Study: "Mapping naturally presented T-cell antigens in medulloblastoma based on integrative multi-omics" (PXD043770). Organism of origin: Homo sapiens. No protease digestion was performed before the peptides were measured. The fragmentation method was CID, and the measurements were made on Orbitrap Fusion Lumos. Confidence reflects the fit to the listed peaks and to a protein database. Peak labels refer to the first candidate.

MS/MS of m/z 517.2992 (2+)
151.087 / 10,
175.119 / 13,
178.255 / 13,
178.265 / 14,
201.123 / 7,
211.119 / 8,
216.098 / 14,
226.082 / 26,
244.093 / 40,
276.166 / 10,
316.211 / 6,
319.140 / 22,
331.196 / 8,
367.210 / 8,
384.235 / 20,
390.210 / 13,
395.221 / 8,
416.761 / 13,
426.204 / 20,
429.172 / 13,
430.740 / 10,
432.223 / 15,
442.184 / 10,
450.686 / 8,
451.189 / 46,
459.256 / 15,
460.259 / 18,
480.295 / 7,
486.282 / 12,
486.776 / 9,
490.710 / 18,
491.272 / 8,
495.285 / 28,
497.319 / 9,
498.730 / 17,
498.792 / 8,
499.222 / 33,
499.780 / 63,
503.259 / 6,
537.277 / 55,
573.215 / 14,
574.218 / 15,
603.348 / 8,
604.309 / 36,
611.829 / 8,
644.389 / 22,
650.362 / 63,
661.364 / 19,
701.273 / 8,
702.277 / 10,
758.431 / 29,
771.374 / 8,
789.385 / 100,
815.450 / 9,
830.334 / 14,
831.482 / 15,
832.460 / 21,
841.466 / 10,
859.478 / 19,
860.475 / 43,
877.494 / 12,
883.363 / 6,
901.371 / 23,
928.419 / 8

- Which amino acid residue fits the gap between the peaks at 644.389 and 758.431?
  A difference of 114.042 is observed; it matches asparagine (N), residue mass 114.043.

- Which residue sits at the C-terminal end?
  Arginine (R).

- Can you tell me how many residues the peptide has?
  It has 9 residues.

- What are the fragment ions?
  y_1 175.12
y_2 276.17
y_3 390.21
y_4 537.28
y_5 650.36
y_7 877.49
b_4 384.24
b_5 497.32
b_6 644.39
b_7 758.43
b_8 859.48
y_6-NH3 2+ 395.22
y_7-NH3 860.48
y_7-NH3 2+ 430.74
b_4-NH3 367.21
b_5-NH3 480.30
b_8-H2O 841.47
a_8 831.48

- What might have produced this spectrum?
  - GVARIFNTR: 0.99
Apparently also in the isolation window: NEGQTALHY [z=2] - b_2 244.09, y_2 319.14, b_4 429.17, y_3 432.22, y_4 503.26, y_5 604.31, y_7 789.39